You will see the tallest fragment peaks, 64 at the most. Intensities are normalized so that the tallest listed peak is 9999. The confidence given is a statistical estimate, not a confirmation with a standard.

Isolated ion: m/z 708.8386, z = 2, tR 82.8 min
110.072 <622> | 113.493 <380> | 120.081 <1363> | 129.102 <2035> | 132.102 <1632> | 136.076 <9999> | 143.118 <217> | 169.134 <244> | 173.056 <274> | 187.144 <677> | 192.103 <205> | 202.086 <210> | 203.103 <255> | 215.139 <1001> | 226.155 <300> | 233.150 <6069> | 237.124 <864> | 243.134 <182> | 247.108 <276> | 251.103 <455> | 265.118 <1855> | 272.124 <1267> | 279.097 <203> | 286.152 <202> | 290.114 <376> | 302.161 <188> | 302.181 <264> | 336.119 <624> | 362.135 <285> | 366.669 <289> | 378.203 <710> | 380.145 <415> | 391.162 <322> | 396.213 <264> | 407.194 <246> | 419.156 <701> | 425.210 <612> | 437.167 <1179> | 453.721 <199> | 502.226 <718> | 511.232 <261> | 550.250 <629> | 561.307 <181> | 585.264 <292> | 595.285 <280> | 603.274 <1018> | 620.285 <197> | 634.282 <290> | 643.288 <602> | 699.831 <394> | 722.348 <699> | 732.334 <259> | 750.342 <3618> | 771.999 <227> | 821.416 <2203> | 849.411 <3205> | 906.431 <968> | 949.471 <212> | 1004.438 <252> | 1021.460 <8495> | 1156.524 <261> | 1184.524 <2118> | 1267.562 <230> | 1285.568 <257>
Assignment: RESETFVGDYTL
Posterior probability: 99%
Chemical formula: C62H93N15O23
Theoretical neutral mass: 1415.6569 Da
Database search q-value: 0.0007
Protein match: 1-phosphatidylinositol 4,5-bisphosphate phosphodiesterase gamma-1 (PLCG1, P19174)
Protein positions: 586-597
Taxon: Homo sapiens
Stretches of unproven order: R1-E2, S3-E4
Marked peaks:
110.072 <622> <unassigned> | 113.493 <380> <unassigned> | 120.081 <1363> <Imm-F> | 129.102 <2035> <unassigned> | 132.102 <1632> <y1> | 136.076 <9999> <Imm-Y> | 143.118 <217> <unassigned> | 169.134 <244> <unassigned> | 173.056 <274> <internal GD> | 187.144 <677> <unassigned> | 192.103 <205> <unassigned> | 202.086 <210> <unassigned> | 203.103 <255> <unassigned> | 215.139 <1001> <y2-H2O> | 226.155 <300> <unassigned> | 233.150 <6069> <y2> | 237.124 <864> <internal YT-CO> | 243.134 <182> <unassigned> | 247.108 <276> <internal YT-H2O> | 251.103 <455> <internal DY-CO> | 265.118 <1855> <internal YT> | 272.124 <1267> <internal VGD> | 279.097 <203> <internal DY> | 286.152 <202> <b2> | 290.114 <376> <unassigned> | 302.161 <188> <unassigned> | 302.181 <264> <unassigned> | 336.119 <624> <internal GDY> | 362.135 <285> <internal DYT-H2O> | 366.669 <289> <b6-H2O^2> | 378.203 <710> <y3-H2O> | 380.145 <415> <internal DYT> | 391.162 <322> <unassigned> | 396.213 <264> <y3> | 407.194 <246> <unassigned> | 419.156 <701> <unassigned> | 425.210 <612> <b7^2> | 437.167 <1179> <internal GDYT> | 453.721 <199> <b8^2> | 502.226 <718> <b4> | 511.232 <261> <unassigned> | 550.250 <629> <y5-H2O> | 561.307 <181> <unassigned> | 585.264 <292> <b5-H2O> | 595.285 <280> <unassigned> | 603.274 <1018> <b5> | 620.285 <197> <unassigned> | 634.282 <290> <b11-H2O^2> | 643.288 <602> <b11^2> | 699.831 <394> <precursor-H2O^2> | 722.348 <699> <a6> | 732.334 <259> <b6-H2O> | 750.342 <3618> <b6> | 771.999 <227> <unassigned> | 821.416 <2203> <a7> | 849.411 <3205> <b7> | 906.431 <968> <b8> | 949.471 <212> <unassigned> | 1004.438 <252> <b9-NH3> | 1021.460 <8495> <b9> | 1156.524 <261> <a10> | 1184.524 <2118> <b10> | 1267.562 <230> <b11-H2O> | 1285.568 <257> <b11>

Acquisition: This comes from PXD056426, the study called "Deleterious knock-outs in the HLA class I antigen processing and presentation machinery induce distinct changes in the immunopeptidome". Origin (species): Homo sapiens. Conditions of this sample: strain: HAP1; material: cultured cells; extract: HLA class I immunopeptides (W6/32 immunoprecipitation). The workflow contained no protease digestion step. The instrument in this experiment was Q Exactive HF; ions were fragmented by HCD.